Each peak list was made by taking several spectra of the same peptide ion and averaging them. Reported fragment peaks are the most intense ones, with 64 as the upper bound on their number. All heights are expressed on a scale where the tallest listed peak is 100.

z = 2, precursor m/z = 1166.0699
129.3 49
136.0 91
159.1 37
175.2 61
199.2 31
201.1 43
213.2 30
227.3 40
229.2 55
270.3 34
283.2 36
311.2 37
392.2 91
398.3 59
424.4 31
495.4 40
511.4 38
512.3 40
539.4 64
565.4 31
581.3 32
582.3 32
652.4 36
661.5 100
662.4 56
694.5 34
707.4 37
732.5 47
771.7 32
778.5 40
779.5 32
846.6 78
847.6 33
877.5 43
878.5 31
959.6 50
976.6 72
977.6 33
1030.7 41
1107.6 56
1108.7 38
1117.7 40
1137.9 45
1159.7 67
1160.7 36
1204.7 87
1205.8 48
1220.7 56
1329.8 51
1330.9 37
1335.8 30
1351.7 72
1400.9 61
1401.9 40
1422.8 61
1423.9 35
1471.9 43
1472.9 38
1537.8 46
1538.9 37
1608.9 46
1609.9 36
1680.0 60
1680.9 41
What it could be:
  DIYFIAADSMSSAINAPFLER (very strong, 99%)
Theoretical neutral mass: 2330.1253 Da | Explained intensity: 45% | Backbone bonds with an ion: 16 of 20
Ions assigned:
mz,ion
175.2,y1
661.5,y5
732.5,y6
846.6,y7
959.6,y8
1030.7,y9
1117.7,y10
1204.7,y11
1335.8,y12
1422.8,y13
1537.8,y14
1608.9,y15
1680.0,y16
229.2,b2
392.2,b3
539.4,b4
652.4,b5
201.1,a2
511.4,a4
662.4,y5 13C
847.6,y7 13C
1205.8,y11 13C
1423.9,y13 13C
1538.9,y14 13C
1609.9,y15 13C
1680.9,y16 13C

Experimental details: The sample is from Zea mays. The experiment used HCD for fragmentation. Fragment m/z values are accurate only to about 0.5.